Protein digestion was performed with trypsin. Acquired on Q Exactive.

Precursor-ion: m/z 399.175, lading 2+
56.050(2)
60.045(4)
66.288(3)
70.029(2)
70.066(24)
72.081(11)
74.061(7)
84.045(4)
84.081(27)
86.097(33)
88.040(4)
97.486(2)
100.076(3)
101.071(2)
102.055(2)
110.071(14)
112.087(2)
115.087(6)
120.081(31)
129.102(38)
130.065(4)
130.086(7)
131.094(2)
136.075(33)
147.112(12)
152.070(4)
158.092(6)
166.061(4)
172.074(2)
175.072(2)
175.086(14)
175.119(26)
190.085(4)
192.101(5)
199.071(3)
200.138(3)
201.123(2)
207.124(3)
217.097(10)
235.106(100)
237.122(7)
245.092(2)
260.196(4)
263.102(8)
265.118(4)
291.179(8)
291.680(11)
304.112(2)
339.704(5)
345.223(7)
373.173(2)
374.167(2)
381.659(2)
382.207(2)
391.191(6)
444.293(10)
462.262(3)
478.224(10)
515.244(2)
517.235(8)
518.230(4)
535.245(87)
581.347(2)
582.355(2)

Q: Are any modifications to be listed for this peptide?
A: No, none to report.

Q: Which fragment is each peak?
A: {"175.119": "y1", "391.191": "y3", "478.224": "y4", "535.245": "y5", "263.102": "b2", "158.092": "y1-NH3", "374.167": "y3-NH3", "517.235": "y5-H2O", "245.092": "b2-H2O", "88.040": "a1", "235.106": "a2", "175.072": "internal-SS", "304.112": "internal-SSE", "60.045": "immonium S", "84.045": "immonium E-H2O", "102.055": "immonium E", "112.087": "immonium R-NH3", "120.081": "immonium F"}

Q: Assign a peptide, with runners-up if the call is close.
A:
1) DFGSSER, 0.95
Probable co-eluting peptide: AAKEDPHVAVR/3 at m/z 398.22, with y3 345.223, y4 444.293, b5 515.244, y5 581.347